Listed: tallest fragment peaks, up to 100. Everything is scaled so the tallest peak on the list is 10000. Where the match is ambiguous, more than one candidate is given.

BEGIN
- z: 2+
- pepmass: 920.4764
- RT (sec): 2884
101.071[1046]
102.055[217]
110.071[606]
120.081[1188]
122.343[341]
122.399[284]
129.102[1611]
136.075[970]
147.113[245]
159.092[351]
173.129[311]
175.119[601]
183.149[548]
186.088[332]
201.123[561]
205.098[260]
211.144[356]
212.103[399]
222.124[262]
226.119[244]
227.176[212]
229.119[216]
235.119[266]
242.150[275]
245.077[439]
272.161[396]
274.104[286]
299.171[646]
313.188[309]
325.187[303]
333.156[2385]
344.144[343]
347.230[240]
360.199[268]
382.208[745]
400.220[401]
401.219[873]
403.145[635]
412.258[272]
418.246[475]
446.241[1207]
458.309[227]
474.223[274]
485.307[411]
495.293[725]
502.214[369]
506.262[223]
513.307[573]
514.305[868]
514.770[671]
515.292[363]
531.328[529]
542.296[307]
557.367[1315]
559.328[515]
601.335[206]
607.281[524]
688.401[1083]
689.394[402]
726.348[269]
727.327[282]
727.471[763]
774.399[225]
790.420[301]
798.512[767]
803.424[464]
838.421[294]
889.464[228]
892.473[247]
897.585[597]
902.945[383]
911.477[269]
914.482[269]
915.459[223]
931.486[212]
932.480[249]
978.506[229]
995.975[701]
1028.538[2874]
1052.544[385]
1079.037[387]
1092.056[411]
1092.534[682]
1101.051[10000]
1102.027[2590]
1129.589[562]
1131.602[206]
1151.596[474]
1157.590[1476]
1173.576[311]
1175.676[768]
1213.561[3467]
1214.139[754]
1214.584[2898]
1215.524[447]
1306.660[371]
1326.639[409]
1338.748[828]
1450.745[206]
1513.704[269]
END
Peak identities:
m/z 147.113: y1+ +K
m/z 347.230: y3+ +TV
m/z 557.367: y5+ +PL
m/z 727.471: y7+ +GL
m/z 798.512: y8+ +A
m/z 897.585: y9+ +V
m/z 1175.676: y11+ +FM
m/z 1338.748: y12+ +Y
m/z 274.104: b3+ +SAD
m/z 403.145: b4+ +E
m/z 502.214: b5+ +V
m/z 129.102: y1-H2O+
m/z 474.223: a5+
m/z 911.477: precursor-H2O++
m/z 102.055: immonium E
m/z 120.081: immonium F
m/z 136.075: immonium Y
Assignment: SADEVYFMVAGLPLTVK
Confidence in the match: highly likely, 90%
Theoretical neutral mass: 1838.9488 Da
Explained intensity: 16%
Bonds covered: 10 of 16
Neutral mass: 1838.938 Da

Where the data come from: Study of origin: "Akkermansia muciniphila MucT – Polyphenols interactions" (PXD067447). Source organism: Akkermansia muciniphila ATCC BAA-835. Conditions of this sample: strain: MucT (ATCC BAA-835); material: cells; medium: basal medium; treatment: vehicle control; time: 21 h. Enzyme used for proteolysis: trypsin. For these measurements the instrument was Orbitrap Exploris 480 and fragmentation was done by HCD.